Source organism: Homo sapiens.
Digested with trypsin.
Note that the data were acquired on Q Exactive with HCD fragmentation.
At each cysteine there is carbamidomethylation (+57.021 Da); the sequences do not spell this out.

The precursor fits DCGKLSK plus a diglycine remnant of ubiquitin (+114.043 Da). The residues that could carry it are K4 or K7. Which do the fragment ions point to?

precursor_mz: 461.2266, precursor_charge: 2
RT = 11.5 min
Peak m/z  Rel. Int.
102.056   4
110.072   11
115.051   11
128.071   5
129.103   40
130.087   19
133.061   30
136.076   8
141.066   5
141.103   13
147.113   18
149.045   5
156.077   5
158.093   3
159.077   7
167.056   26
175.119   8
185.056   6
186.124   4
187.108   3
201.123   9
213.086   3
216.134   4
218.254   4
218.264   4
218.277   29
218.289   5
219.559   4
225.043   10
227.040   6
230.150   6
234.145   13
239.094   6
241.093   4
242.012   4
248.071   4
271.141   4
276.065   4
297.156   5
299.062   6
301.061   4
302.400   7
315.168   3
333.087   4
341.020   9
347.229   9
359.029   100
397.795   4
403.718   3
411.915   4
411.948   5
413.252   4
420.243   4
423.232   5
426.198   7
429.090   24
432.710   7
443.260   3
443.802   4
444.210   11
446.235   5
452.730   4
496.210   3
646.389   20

K4 accounts for y1 at 147.113, y2 at 234.145 and y3 at 347.229, which K7 cannot do. The site is K4, and the peptide is written DCGK(gg)LSK.

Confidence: 0.99
Ion assignments: 129.10 is y1-H2O; 130.09 is y1-NH3; 147.11 is y1; 216.13 is y2-H2O; 234.15 is y2; 248.07 is a2; 276.07 is b2; 333.09 is b3; 347.23 is y3; 403.72 is y6²⁺; 646.39 is y5